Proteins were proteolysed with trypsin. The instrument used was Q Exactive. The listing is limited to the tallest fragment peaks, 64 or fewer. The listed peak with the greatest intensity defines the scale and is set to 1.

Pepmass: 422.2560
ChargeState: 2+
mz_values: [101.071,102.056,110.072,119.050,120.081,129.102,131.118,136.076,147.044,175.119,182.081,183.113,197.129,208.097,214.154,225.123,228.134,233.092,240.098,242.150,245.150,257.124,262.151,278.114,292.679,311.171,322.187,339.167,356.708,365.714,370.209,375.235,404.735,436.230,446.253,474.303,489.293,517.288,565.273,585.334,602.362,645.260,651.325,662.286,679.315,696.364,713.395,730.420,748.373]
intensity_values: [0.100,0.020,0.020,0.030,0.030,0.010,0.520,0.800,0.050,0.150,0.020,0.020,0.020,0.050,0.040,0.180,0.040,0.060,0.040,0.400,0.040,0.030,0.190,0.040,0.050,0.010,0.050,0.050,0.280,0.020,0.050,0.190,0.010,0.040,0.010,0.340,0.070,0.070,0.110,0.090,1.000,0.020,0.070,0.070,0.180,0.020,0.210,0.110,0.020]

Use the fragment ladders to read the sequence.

Neutral mass 842.497 Da (precursor m/z 422.2560, 2+).

Start at 19.018 (water plus a proton) and follow the y series from the C-terminus:
y1 175.119: +156.101 = R
y2 262.151: +87.032 = S
y3 375.235: +113.084 = L/I
y4 474.303: +99.068 = V
y5 602.362: +128.059 = Q
y6 730.420: +128.058 = Q
Difference between MH+ and the last y ion: 113.08 = L/I

The b ions, taken from the N-terminus, build up from a proton (1.007):
b2 242.150: +241.143 = possibly L/I + Q (order not shown)
b3 370.209: +128.059 = Q

matched_peptide = LQQVISR; calculated_mass = 842.497 Da. The masses do not tell L from I, so that choice is not read from the ladders.

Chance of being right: 99%
Identified fragments:
mz,ion
101.071,immonium Q
175.119,y1
214.154,a2
225.123,b2-NH3
228.134,int. QV
242.150,b2
257.124,int. QQ
262.151,y2
292.679,y5-H2O(2+)
356.708,y6-H2O(2+)
365.714,y6(2+)
370.209,b3
375.235,y3
474.303,y4
585.334,y5-NH3
602.362,y5
713.395,y6-NH3
730.420,y6